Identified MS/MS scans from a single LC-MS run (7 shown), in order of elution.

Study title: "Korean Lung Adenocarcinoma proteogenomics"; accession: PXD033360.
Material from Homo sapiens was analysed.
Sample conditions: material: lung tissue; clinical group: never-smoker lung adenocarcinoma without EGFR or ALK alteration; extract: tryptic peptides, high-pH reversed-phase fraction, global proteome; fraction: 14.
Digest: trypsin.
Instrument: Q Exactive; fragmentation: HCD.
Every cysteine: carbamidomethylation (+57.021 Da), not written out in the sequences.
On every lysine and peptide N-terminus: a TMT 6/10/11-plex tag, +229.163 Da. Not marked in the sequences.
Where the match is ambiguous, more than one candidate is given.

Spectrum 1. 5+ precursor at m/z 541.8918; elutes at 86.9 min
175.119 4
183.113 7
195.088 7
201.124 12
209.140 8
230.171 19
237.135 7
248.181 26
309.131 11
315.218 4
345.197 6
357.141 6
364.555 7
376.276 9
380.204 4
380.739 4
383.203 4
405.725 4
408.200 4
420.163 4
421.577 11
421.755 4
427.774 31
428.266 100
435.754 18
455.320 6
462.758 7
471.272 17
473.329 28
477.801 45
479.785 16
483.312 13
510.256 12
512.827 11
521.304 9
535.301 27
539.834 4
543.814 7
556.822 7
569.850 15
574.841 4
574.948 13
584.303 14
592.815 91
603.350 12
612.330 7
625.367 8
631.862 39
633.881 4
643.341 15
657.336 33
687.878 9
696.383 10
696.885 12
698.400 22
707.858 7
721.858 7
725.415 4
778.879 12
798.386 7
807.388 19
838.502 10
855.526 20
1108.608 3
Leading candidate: DRQLQAQDEEGGGHVPERPK via the M+1 peak
Chance of being right: 99%
Next best: n/a
Intensity explained: 69%
Cleavages seen: 15 of 19
Protein: Lymphocyte-specific protein 1 (LSP1, P33241)
Order not shown by the fragments: R2-Q5, P16-E17
Annotation:
175.119 4 ?
183.113 7 ?
195.088 7 int(GH)
201.124 12 ?
209.140 8 int(HV-CO)
230.171 19 tag ion
237.135 7 int(HV)
248.181 26 ?
309.131 11 int(GGGH)
315.218 4 y3^2
345.197 6 b1
357.141 6 ?
364.555 7 y7^3
376.276 9 y1
380.204 4 ?
380.739 4 ?
383.203 4 int(PER)
405.725 4 ?
408.200 4 ?
420.163 4 ?
421.577 11 y10^3
421.755 4 ?
427.774 31 ?
428.266 100 y5^2
435.754 18 b5^2
455.320 6 y2-H2O
462.758 7 b6-NH3^2
471.272 17 b6^2
473.329 28 y2
477.801 45 y6^2
479.785 16 ?
483.312 13 ?
510.256 12 ?
512.827 11 ?
521.304 9 ?
535.301 27 b7^2
539.834 4 ?
543.814 7 ?
556.822 7 ?
569.850 15 ?
574.841 4 y8^2
574.948 13 ?
584.303 14 b8-NH3^2
592.815 91 b8^2
603.350 12 y9^2
612.330 7 b3-NH3
625.367 8 ?
631.862 39 y10^2
633.881 4 ?
643.341 15 ?
657.336 33 b9^2
687.878 9 ?
696.383 10 y11^2
696.885 12 y11^2 isotope
698.400 22 ?
707.858 7 ?
721.858 7 b10^2
725.415 4 b4-NH3
778.879 12 b12^2
798.386 7 b13-H2O^2
807.388 19 b13^2
838.502 10 y5-NH3
855.526 20 y5
1108.608 3 ?

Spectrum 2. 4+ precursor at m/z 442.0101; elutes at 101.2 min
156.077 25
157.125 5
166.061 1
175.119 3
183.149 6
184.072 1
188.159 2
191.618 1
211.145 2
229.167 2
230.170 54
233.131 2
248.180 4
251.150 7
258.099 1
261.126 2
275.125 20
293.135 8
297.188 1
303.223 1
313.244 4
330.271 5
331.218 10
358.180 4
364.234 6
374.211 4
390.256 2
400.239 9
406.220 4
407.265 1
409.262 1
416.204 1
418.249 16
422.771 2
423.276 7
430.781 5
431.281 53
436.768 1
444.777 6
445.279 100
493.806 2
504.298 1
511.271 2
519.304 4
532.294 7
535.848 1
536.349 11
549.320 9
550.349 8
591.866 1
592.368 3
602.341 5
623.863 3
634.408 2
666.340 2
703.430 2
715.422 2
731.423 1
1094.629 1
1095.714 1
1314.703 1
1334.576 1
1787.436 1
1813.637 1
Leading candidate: TSNKPLM(ox)IIHH
Chance of being right: 99%
Next best: n/a
Intensity explained: 68%
Cleavages seen: 10 of 10
Protein: Anterior gradient protein 2 homolog (AGR2, O95994)
Peptide ends: one end was not made by the enzyme
Order not shown by the fragments: none
Annotation:
156.077 25 y1
157.125 5 ?
166.061 1 ?
175.119 3 ?
183.149 6 int(PL-CO)
184.072 1 ?
188.159 2 ?
191.618 1 ?
211.145 2 int(PL)
229.167 2 ?
230.170 54 tag ion
233.131 2 int(LM(ox)-CO)
248.180 4 ?
251.150 7 int(IH)
258.099 1 ?
261.126 2 int(LM(ox))
275.125 20 y2-H2O
293.135 8 y2
297.188 1 ?
303.223 1 a1
313.244 4 ?
330.271 5 ?
331.218 10 b1
358.180 4 int(PLM(ox))
364.234 6 int(IIH)
374.211 4 int(LM(ox)I)
390.256 2 a2
400.239 9 b2-H2O
406.220 4 y3
407.265 1 ?
409.262 1 ?
416.204 1 ?
418.249 16 b2
422.771 2 ?
423.276 7 ?
430.781 5 ?
431.281 53 ?
436.768 1 b4-NH3^2
444.777 6 ?
445.279 100 b4^2
493.806 2 b5^2
504.298 1 a3
511.271 2 int(M(ox)IIH)
519.304 4 y4
532.294 7 b3
535.848 1 ?
536.349 11 ?
549.320 9 ?
550.349 8 b6^2
591.866 1 ?
592.368 3 ?
602.341 5 y5-CH4SO
623.863 3 b7^2
634.408 2 ?
666.340 2 y5
703.430 2 ?
715.422 2 y6-CH4SO
731.423 1 ?
1094.629 1 ?
1095.714 1 ?
1314.703 1 ?
1334.576 1 ?
1787.436 1 ?
1813.637 1 ?

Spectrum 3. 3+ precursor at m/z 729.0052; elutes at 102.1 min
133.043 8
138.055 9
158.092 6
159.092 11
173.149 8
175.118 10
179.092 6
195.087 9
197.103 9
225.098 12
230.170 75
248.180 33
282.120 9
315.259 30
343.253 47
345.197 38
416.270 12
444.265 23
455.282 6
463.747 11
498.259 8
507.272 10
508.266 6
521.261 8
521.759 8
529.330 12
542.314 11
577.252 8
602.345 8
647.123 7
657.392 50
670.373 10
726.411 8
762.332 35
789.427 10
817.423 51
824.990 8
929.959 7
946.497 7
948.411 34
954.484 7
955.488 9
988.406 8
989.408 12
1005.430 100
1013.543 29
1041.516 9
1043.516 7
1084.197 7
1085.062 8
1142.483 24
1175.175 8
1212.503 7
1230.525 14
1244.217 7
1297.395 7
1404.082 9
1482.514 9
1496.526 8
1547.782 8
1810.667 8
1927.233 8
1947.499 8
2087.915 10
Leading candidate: IWQCHSHGWGQQNCR via the M+2 peak
Chance of being right: 99%
Next best: n/a
Intensity explained: 60%
Cleavages seen: 12 of 14
Protein: Scavenger receptor cysteine-rich type 1 protein M130 (CD163, Q86VB7)
Order not shown by the fragments: G10-Q11, N13-C14
Annotation:
133.043 8 C(cam) immonium
138.055 9 ?
158.092 6 y1-NH3
159.092 11 W immonium
173.149 8 ?
175.118 10 y1
179.092 6 ?
195.087 9 int(HG)
197.103 9 ?
225.098 12 y3^2
230.170 75 tag ion
248.180 33 ?
282.120 9 int(SHG)
315.259 30 a1
343.253 47 b1
345.197 38 ?
416.270 12 ?
444.265 23 ?
455.282 6 ?
463.747 11 ?
498.259 8 ?
507.272 10 ?
508.266 6 ?
521.261 8 b6^2
521.759 8 b6^2 isotope
529.330 12 b2
542.314 11 ?
577.252 8 y4
602.345 8 ?
647.123 7 ?
657.392 50 b3
670.373 10 ?
726.411 8 ?
762.332 35 y6
789.427 10 a4
817.423 51 b4
824.990 8 ?
929.959 7 ?
946.497 7 ?
948.411 34 y7
954.484 7 b5
955.488 9 b5 isotope
988.406 8 y8-NH3
989.408 12 y8-NH3 isotope
1005.430 100 y8
1013.543 29 ?
1041.516 9 b6
1043.516 7 ?
1084.197 7 ?
1085.062 8 ?
1142.483 24 y9
1175.175 8 ?
1212.503 7 y10-NH3
1230.525 14 ?
1244.217 7 ?
1297.395 7 ?
1404.082 9 ?
1482.514 9 ?
1496.526 8 ?
1547.782 8 ?
1810.667 8 ?
1927.233 8 ?
1947.499 8 ?
2087.915 10 ?

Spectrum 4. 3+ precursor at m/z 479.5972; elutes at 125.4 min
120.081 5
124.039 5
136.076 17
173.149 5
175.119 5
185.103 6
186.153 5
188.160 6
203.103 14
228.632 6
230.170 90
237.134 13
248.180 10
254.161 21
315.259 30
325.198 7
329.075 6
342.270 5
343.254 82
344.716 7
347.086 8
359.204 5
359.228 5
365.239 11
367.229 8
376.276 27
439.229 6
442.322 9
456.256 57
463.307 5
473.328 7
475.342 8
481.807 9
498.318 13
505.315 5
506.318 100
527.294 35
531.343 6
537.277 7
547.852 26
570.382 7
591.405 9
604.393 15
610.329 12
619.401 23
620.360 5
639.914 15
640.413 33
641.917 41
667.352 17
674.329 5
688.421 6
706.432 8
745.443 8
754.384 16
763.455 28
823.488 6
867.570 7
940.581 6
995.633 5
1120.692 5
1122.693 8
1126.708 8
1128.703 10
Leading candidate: IYISGM(ox)APRPS
Chance of being right: 99%
Next best: n/a
Intensity explained: 60%
Cleavages seen: 9 of 10
Protein: Vitronectin (VTN, P04004)
Peptide ends: one end was not made by the enzyme
Order not shown by the fragments: P10-S11
Annotation:
120.081 5 ?
124.039 5 ?
136.076 17 Y immonium
173.149 5 ?
175.119 5 ?
185.103 6 ?
186.153 5 ?
188.160 6 ?
203.103 14 y2
228.632 6 y4^2
230.170 90 tag ion
237.134 13 ?
248.180 10 ?
254.161 21 int(PR)
315.259 30 a1
325.198 7 int(APR)
329.075 6 ?
342.270 5 ?
343.254 82 b1
344.716 7 ?
347.086 8 ?
359.204 5 y3
359.228 5 ?
365.239 11 ?
367.229 8 ?
376.276 27 ?
439.229 6 y4-NH3
442.322 9 ?
456.256 57 y4
463.307 5 ?
473.328 7 ?
475.342 8 ?
481.807 9 ?
498.318 13 ?
505.315 5 ?
506.318 100 b2
527.294 35 y5
531.343 6 ?
537.277 7 ?
547.852 26 ?
570.382 7 ?
591.405 9 a3
604.393 15 ?
610.329 12 y6-CH4SO
619.401 23 b3
620.360 5 ?
639.914 15 ?
640.413 33 ?
641.917 41 ?
667.352 17 y7-CH4SO
674.329 5 y6
688.421 6 b4-H2O
706.432 8 b4
745.443 8 b5-H2O
754.384 16 y8-CH4SO
763.455 28 b5
823.488 6 ?
867.570 7 ?
940.581 6 ?
995.633 5 ?
1120.692 5 ?
1122.693 8 ?
1126.708 8 ?
1128.703 10 ?

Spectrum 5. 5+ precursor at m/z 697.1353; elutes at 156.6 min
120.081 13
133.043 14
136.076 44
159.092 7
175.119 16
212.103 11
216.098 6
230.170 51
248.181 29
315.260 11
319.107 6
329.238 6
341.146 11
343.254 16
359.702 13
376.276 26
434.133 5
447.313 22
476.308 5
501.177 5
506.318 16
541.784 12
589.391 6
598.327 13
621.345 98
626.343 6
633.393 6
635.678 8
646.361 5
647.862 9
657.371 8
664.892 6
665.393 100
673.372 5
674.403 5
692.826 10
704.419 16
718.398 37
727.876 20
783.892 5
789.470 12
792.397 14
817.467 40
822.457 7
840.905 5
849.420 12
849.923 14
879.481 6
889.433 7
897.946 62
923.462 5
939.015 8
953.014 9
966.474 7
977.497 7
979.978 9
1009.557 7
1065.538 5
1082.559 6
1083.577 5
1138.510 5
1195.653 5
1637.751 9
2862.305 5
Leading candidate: IYDPVCGTDGNTYPNECVLCFENRK via the M+2 peak
Chance of being right: 95%
Next best: n/a
Intensity explained: 63%
Cleavages seen: 14 of 24
Protein: Serine protease inhibitor Kazal-type 1 (SPINK1, P00995)
Order not shown by the fragments: G7-Y13, C20-R24
Annotation:
120.081 13 F immonium
133.043 14 C(cam) immonium
136.076 44 Y immonium
159.092 7 ?
175.119 16 ?
212.103 11 int(PN)
216.098 6 int(NT)
230.170 51 tag ion
248.181 29 ?
315.260 11 a1
319.107 6 int(CGT)
329.238 6 ?
341.146 11 int(PNE)
343.254 16 b1
359.702 13 ?
376.276 26 y1
434.133 5 int(CGTD)
447.313 22 ?
476.308 5 ?
501.177 5 int(PNEC)
506.318 16 b2
541.784 12 y6^2
589.391 6 ?
598.327 13 y7^2
621.345 98 b3
626.343 6 ?
633.393 6 ?
635.678 8 ?
646.361 5 ?
647.862 9 y8^2
657.371 8 ?
664.892 6 ?
665.393 100 ?
673.372 5 ?
674.403 5 ?
692.826 10 ?
704.419 16 ?
718.398 37 b4
727.876 20 y9^2
783.892 5 y10-NH3^2
789.470 12 a5
792.397 14 y10^2
817.467 40 b5
822.457 7 ?
840.905 5 y11-NH3^2
849.420 12 y11^2
849.923 14 y11^2 isotope
879.481 6 ?
889.433 7 y12-NH3^2
897.946 62 y12^2
923.462 5 ?
939.015 8 ?
953.014 9 ?
966.474 7 ?
977.497 7 b6
979.978 9 ?
1009.557 7 ?
1065.538 5 y6-NH3
1082.559 6 y6
1083.577 5 ?
1138.510 5 ?
1195.653 5 y7
1637.751 9 ?
2862.305 5 ?

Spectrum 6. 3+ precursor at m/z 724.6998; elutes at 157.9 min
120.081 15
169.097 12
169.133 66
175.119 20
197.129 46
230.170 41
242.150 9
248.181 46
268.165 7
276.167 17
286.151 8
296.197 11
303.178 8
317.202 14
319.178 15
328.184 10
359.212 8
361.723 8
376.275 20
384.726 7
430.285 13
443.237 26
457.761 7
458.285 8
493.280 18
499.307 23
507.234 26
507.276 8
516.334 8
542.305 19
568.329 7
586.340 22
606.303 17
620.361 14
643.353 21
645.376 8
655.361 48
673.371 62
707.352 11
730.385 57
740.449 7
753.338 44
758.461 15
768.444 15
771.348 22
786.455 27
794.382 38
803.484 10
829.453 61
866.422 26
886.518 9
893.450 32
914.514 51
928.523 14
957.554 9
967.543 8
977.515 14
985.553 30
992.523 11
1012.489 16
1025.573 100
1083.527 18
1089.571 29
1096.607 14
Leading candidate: SLS(ph)SSLQAPVVSTVGM(ox)QR
Chance of being right: 90%
Next best: SLSS(ph)SLQAPVVSTVGM(ox)QR (confidence 5%)
Intensity explained: 66%
Cleavages seen: 13 of 17
Protein: Keratin, type I cytoskeletal 20 (KRT20, P35900)
Order not shown by the fragments: S3-S5, L6-Q7, G15-M16
Annotation, taking the likeliest candidate:
120.081 15 ?
169.097 12 ?
169.133 66 ?
175.119 20 y1
197.129 46 ?
230.170 41 tag ion
242.150 9 ?
248.181 46 ?
268.165 7 int(APV)
276.167 17 ?
286.151 8 y2-NH3
296.197 11 int(PVV)
303.178 8 y2
317.202 14 b1
319.178 15 ?
328.184 10 ?
359.212 8 ?
361.723 8 ?
376.275 20 ?
384.726 7 ?
430.285 13 b2
443.237 26 y4-CH4SO
457.761 7 ?
458.285 8 ?
493.280 18 ?
499.307 23 b3-H3PO4
507.234 26 y4
507.276 8 ?
516.334 8 ?
542.305 19 y5-CH4SO
568.329 7 ?
586.340 22 b4-H3PO4
606.303 17 y5
620.361 14 ?
643.353 21 y6-CH4SO
645.376 8 ?
655.361 48 ?
673.371 62 b5-H3PO4
707.352 11 y6
730.385 57 y7-CH4SO
740.449 7 ?
753.338 44 b5-H2O
758.461 15 ?
768.444 15 ?
771.348 22 b5
786.455 27 b6-H3PO4
794.382 38 y7
803.484 10 ?
829.453 61 y8-CH4SO
866.422 26 b6-H2O
886.518 9 ?
893.450 32 y8
914.514 51 b7-H3PO4
928.523 14 y9-CH4SO
957.554 9 ?
967.543 8 ?
977.515 14 ?
985.553 30 b8-H3PO4
992.523 11 y9
1012.489 16 b7
1025.573 100 y10-CH4SO
1083.527 18 b8
1089.571 29 y10
1096.607 14 y11-CH4SO

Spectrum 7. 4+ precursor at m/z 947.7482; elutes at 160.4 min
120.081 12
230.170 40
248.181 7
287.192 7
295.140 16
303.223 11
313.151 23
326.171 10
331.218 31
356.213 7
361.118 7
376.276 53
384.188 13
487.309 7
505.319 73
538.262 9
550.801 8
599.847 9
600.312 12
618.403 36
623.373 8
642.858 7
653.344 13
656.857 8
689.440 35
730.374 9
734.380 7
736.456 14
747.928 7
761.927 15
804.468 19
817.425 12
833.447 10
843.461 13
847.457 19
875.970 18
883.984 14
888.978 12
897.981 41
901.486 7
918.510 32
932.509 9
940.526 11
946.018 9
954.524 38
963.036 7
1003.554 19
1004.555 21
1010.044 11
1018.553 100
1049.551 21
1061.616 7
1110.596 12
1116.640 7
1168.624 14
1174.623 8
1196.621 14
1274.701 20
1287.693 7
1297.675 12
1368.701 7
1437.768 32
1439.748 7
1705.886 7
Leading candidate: TPSSSQPERLPIGNTIQPSQAATFMNDAIEK via the M+1 peak
Chance of being right: 99%
Next best: n/a
Intensity explained: 69%
Cleavages seen: 21 of 30
Protein: U4/U6 small nuclear ribonucleoprotein Prp3 (PRPF3, O43395)
Order not shown by the fragments: P2-Q6, P7-R9, P11-I12, G13-N14, P18-S19
Annotation:
120.081 12 F immonium
230.170 40 tag ion
248.181 7 ?
287.192 7 ?
295.140 16 int(SQP-H2O)
303.223 11 a1
313.151 23 int(SQP)
326.171 10 ?
331.218 31 b1
356.213 7 ?
361.118 7 int(MND)
376.276 53 y1
384.188 13 int(PSQA)
487.309 7 a3
505.319 73 y2
538.262 9 ?
550.801 8 ?
599.847 9 ?
600.312 12 b9^2
618.403 36 y3
623.373 8 ?
642.858 7 ?
653.344 13 ?
656.857 8 b10^2
689.440 35 y4
730.374 9 ?
734.380 7 ?
736.456 14 ?
747.928 7 ?
761.927 15 b12^2
804.468 19 y5
817.425 12 b6
833.447 10 ?
843.461 13 ?
847.457 19 b14^2
875.970 18 ?
883.984 14 ?
888.978 12 b15-H2O^2
897.981 41 b15^2
901.486 7 y6-NH3
918.510 32 y6
932.509 9 ?
940.526 11 ?
946.018 9 b16-NH3^2
954.524 38 b16^2
963.036 7 ?
1003.554 19 ?
1004.555 21 ?
1010.044 11 b17-NH3^2
1018.553 100 b17^2
1049.551 21 y7
1061.616 7 ?
1110.596 12 b19^2
1116.640 7 ?
1168.624 14 ?
1174.623 8 b20^2
1196.621 14 y8
1274.701 20 ?
1287.693 7 ?
1297.675 12 y9
1368.701 7 y10
1437.768 32 ?
1439.748 7 y11
1705.886 7 ?